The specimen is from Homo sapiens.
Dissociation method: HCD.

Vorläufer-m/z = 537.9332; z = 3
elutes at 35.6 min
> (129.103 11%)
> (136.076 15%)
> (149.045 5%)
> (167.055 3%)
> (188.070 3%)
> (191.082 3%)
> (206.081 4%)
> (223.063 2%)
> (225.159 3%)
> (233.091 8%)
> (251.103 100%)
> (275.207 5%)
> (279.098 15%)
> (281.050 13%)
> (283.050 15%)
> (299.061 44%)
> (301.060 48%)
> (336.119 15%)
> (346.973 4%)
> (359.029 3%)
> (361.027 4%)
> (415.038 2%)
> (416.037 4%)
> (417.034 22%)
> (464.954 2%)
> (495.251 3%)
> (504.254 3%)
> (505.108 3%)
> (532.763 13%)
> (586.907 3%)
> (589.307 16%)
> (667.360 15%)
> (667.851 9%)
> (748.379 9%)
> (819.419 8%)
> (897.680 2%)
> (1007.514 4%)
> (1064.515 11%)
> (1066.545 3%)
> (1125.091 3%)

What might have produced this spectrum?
{"DYGVLGSTANETEKK": "99%"}

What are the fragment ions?
129.103 (y1-H2O), 136.076 (immonium Y), 251.103 (a2), 275.207 (y2), 279.098 (b2), 336.119 (b3), 495.251 (y9-H2O^2+), 504.254 (y9^2+), 532.763 (y10^2+), 589.307 (y11^2+), 667.360 (y13^2+), 748.379 (y6), 819.419 (y7), 1007.514 (y9), 1064.515 (y10)

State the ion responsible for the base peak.
The peak at m/z 251.103 is the ion a2, which here means the first 2 residues (DY), charge 1+, minus CO.

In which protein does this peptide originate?
Homeobox protein MOX-1 (MEOX1, P50221), residues 133 to 147.

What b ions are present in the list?
b2 and b3.

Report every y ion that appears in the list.
y2, y6, y7, y9, y10, y11 and y13.